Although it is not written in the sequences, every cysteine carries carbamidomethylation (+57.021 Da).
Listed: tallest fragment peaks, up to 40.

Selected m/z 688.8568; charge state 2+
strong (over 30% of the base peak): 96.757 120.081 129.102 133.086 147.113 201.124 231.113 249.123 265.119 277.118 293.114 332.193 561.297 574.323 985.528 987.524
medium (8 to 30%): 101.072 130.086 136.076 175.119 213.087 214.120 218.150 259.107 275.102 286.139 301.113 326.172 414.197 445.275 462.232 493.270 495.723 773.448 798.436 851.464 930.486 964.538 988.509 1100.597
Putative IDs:
1. EFLGDQIELNAK: 0.99
Elemental formula: C61H97N15O21; Calculated mass: 1375.6983 Da; Error: +0.5 ppm; Matched intensity: 51%; Bonds covered: 7 of 11; Protein: Uncharacterized protein (TRIADDRAFT_64030, B3S004); Location: 23-34; Observed mass: 1375.699 Da; Order taken from the database: E1-F2, L3-G4, D5-I7
Peak assignments: a2 249.12, y1-H2O 129.10, b2 277.12, y2-NH3 201.12, y1 147.11, imm. F 120.08, y5 574.32, y3 332.19, LGDQ internal 414.20, imm. Q 101.07, LGD internal 286.14, b2-H2O 259.11, y1-NH3 130.09, GDQ internal 301.11, y4 445.28, y2 218.15, y10 1100.60, y7-NH3 798.44, y8 930.49

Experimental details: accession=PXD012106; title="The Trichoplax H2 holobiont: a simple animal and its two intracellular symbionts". Material from Trichoplax sp. H2 was analysed. Conditions of this sample: material: whole animals. Protease: trypsin. Fragmentation by HCD; spectra measured on Q Exactive.